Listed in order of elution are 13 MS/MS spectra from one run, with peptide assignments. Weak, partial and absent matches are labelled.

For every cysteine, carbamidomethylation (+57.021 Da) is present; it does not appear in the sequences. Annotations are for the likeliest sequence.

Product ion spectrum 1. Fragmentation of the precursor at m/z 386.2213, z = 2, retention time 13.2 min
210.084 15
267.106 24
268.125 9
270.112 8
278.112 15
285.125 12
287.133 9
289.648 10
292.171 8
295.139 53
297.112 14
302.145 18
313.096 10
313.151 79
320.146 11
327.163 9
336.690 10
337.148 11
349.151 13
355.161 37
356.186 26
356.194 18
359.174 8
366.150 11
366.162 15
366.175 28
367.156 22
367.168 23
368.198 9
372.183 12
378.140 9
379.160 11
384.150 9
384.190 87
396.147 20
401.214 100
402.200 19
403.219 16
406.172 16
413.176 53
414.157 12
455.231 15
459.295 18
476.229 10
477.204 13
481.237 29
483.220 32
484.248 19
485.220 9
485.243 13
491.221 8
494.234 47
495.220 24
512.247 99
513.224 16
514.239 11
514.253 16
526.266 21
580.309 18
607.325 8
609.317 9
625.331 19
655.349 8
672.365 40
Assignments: none made
Best hit: no confident match

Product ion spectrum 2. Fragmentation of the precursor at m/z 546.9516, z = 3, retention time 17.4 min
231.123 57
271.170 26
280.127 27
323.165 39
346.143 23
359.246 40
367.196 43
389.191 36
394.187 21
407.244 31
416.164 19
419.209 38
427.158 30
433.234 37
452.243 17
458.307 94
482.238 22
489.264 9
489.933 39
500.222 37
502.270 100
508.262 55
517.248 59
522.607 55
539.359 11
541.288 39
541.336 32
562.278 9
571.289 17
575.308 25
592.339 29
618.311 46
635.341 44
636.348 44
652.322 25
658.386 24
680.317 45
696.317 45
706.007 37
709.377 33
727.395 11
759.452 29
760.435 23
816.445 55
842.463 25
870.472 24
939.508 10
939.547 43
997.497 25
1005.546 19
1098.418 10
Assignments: [(359.246, "y3"), (367.196, "b7^2"), (458.307, "y4"), (482.238, "b5-NH3"), (502.270, "y9^2"), (541.288, "precursor-NH3^3"), (562.278, "y10-NH3^2"), (618.311, "b6-H2O"), (658.386, "y6"), (727.395, "y13^2"), (759.452, "y7")]
Best hit: GQANKHPM[Oxidation]TAEVALR (0.90)
Matched intensity: 26%; Order taken from the database: G1-Q2, A3-H6, A10-E11, A13-R15

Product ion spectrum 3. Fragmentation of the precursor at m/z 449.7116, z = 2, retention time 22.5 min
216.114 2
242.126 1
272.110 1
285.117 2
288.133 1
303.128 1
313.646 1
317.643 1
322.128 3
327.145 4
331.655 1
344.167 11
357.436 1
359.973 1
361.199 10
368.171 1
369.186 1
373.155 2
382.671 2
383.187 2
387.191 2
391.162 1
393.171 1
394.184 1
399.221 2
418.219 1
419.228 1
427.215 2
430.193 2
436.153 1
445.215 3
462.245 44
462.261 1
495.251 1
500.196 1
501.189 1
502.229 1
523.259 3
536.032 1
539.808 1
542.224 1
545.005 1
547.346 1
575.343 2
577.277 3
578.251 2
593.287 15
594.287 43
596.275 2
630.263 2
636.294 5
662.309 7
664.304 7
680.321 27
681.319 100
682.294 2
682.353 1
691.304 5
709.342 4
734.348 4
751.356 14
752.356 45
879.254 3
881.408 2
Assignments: none made
Best hit: no reliable match
Some peaks fit a peptide that may have been co-isolated: GSASMTWR (2+), giving b4 303.128, y2 361.199, y3 462.245, y4 593.287, y5 680.321, y6 751.356

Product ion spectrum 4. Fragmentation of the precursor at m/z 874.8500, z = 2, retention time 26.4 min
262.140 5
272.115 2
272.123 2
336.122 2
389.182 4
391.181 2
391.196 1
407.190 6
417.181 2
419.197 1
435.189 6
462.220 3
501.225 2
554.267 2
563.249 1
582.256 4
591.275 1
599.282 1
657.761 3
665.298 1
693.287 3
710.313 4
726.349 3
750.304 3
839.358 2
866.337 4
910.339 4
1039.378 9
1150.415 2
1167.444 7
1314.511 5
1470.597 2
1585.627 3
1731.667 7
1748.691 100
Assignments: none made
Best hit: unassigned

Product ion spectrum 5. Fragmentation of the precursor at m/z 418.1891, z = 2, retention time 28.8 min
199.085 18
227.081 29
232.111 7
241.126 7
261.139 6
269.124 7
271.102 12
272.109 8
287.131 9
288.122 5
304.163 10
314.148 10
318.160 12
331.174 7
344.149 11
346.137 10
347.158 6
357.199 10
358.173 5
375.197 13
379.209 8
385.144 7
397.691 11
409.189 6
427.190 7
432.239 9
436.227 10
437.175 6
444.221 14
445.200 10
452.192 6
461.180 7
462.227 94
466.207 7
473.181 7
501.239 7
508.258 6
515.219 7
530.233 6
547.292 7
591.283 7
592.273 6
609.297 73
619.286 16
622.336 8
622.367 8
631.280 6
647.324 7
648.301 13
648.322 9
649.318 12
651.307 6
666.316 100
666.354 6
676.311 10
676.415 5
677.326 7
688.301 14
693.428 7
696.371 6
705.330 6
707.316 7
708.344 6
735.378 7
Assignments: none made
Best hit: unknown

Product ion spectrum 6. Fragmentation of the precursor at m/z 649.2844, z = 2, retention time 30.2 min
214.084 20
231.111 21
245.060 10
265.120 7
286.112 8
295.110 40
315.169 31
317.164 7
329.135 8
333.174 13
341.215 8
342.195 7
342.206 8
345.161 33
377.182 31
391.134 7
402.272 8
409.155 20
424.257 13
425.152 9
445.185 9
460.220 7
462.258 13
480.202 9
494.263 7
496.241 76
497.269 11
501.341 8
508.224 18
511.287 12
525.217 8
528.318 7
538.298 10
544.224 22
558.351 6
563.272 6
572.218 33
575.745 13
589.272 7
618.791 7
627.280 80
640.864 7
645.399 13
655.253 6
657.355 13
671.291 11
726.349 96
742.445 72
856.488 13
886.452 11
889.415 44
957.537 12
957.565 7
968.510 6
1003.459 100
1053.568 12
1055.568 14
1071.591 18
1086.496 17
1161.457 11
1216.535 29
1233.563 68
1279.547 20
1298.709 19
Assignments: [(231.111, "b2-CH4SO"), (295.110, "b2"), (315.169, "y3-H2O"), (333.174, "y3"), (377.182, "internal NYV"), (409.155, "b3"), (425.152, "internal M[Oxidation]NY"), (496.241, "y4"), (508.224, "internal NYVM"), (544.224, "a4"), (572.218, "b4"), (575.745, "y9^2"), (627.280, "y5"), (671.291, "b5"), (726.349, "y6"), (889.415, "y7"), (1003.459, "y8"), (1086.496, "y9-CH4SO")]
Best hit: FM[Oxidation]NYVMYEGK (0.99)
Matched intensity: 52%; Order taken from the database: E8-K10
Another precursor seems to contribute: LLNTNPSGVGVVK (2+), giving y4 402.272, y5 501.341, y8 742.445, y9 856.488, y10 957.537

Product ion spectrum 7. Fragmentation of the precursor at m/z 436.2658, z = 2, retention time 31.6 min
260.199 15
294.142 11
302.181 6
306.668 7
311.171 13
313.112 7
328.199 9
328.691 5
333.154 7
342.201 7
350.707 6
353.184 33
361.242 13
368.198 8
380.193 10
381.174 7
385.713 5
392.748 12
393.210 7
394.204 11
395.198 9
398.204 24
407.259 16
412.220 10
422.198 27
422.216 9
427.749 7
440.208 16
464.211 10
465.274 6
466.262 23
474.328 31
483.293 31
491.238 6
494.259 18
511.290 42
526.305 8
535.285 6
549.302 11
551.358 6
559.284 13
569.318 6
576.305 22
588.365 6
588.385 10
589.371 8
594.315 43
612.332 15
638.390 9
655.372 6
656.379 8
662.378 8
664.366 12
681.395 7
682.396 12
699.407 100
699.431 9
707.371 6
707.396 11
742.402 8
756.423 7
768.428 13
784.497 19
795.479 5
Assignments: none made
Best hit: no confident match

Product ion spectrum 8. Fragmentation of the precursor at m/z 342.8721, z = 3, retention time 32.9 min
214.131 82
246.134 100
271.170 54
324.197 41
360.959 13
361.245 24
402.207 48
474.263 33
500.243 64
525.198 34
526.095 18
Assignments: none made
Best hit: LAELIPSGAR (0.40); IAELIPSGAR (0.20)
I/L variants: identical fragment masses.

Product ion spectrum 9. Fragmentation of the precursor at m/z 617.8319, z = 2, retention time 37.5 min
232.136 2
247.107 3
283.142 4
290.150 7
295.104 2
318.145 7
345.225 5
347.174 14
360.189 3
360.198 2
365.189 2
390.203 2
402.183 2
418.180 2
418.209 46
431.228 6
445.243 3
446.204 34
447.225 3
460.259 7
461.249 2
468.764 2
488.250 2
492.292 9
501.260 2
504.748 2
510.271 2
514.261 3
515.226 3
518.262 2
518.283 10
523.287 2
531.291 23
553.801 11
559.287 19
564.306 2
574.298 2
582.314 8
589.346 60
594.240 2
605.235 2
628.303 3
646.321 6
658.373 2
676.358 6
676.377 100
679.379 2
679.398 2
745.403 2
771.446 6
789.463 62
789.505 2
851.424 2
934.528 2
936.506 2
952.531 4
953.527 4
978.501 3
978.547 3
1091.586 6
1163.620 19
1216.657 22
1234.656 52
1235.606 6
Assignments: none made
Best hit: no reliable match

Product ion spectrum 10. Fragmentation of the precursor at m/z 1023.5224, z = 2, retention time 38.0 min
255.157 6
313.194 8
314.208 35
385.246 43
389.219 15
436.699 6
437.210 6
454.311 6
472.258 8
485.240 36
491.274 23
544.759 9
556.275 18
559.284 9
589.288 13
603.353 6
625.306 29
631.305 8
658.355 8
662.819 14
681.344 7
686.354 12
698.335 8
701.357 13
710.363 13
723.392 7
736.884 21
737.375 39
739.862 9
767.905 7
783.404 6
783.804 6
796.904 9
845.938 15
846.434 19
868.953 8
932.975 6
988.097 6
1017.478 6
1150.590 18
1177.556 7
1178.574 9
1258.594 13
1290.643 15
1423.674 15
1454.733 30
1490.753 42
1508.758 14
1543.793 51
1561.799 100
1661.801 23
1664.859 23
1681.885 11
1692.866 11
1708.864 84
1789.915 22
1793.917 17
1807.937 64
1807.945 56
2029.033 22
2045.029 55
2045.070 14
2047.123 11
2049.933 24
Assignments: none made
Best hit: no confident match

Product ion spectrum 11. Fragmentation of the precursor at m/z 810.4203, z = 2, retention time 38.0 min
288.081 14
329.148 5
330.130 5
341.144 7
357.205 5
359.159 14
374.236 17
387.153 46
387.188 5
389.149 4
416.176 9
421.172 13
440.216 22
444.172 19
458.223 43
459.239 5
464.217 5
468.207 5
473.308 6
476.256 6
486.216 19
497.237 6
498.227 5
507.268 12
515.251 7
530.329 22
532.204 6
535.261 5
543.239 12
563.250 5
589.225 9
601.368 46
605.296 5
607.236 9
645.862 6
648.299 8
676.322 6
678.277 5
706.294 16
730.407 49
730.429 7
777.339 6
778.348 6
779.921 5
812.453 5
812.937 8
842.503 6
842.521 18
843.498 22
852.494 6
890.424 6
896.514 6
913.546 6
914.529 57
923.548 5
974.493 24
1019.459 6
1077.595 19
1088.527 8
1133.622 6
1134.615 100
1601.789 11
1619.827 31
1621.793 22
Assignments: none made
Best hit: no reliable match
Some peaks fit a peptide that may have been co-isolated: VDDGVGYALQAGVNIK (2+), giving b3 330.130, b4 387.153, y4 473.308, b5 486.216, y5 530.329, b6 543.239, y6 601.368, b8 777.339, b9 890.424, y9 913.546

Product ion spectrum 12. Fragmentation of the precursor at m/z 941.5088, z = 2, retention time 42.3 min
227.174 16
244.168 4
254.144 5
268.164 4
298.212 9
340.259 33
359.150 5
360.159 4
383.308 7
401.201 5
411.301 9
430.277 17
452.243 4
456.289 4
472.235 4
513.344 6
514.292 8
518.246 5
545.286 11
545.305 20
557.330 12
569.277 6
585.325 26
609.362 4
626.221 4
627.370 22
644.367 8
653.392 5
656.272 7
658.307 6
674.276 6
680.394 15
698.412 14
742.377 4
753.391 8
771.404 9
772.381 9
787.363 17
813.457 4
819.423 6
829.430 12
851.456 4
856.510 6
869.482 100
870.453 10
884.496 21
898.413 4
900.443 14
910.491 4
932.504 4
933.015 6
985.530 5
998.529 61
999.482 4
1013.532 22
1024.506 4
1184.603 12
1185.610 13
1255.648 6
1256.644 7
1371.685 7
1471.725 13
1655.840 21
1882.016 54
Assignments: none made
Best hit: unassigned
Some peaks fit a peptide that may have been co-isolated: ILLATDAWEPQVNGVVR (2+), giving b2 227.174, b3 340.259, y4 430.277, b6 627.370, b7 698.412, b9 1013.532

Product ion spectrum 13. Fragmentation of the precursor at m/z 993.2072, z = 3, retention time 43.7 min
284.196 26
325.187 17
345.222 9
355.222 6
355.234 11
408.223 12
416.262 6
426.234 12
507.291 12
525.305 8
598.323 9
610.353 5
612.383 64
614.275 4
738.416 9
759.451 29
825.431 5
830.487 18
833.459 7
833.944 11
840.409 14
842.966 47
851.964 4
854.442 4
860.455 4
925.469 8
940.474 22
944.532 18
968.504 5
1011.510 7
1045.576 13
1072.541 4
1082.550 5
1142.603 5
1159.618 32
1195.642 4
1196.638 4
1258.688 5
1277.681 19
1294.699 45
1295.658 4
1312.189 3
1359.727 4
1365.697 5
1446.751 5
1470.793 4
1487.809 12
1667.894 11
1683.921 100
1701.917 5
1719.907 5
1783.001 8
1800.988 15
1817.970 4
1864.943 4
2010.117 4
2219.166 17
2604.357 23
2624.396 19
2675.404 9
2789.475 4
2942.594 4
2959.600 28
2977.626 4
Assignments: [(284.196, "b3"), (325.187, "internal PVQ"), (345.222, "y3"), (355.234, "b4"), (416.262, "y4"), (426.234, "internal PVQT"), (525.305, "internal PVQTV"), (610.353, "b7"), (612.383, "y6"), (614.275, "internal PGTQTE"), (738.416, "b8"), (759.451, "y7"), (830.487, "y8"), (833.459, "y16-H2O^2"), (833.944, "y16-NH3^2"), (944.532, "y9"), (968.504, "b10"), (1045.576, "y10"), (1082.550, "b11"), (1142.603, "y11-NH3"), (1159.618, "y11"), (1195.642, "b12"), (1196.638, "b12 iso1"), (1258.688, "y12"), (1277.681, "b13-NH3"), (1294.699, "b13"), (1312.189, "y25^2"), (1359.727, "y13"), (1487.809, "y14"), (1683.921, "y16"), (1701.917, "b17-H2O"), (1719.907, "b17"), (1783.001, "y17"), (1800.988, "b18-H2O"), (2010.117, "y19"), (2219.166, "b22"), (2789.475, "y27-H2O"), (2977.626, "precursor")]
Best hit: AVLAPGTQTENLVPVQTVNTNAFPVAGIR (0.99)
Matched intensity: 67%; Order taken from the database: A1-L3, P5-T7, T9-E10, P14-V15, P24-V25, G27-R29

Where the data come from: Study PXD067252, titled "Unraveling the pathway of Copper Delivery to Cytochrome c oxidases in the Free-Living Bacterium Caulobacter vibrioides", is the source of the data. Material from Caulobacter vibrioides NA1000 was analysed. Proteolysis: trypsin. Acquired on timsTOF Pro.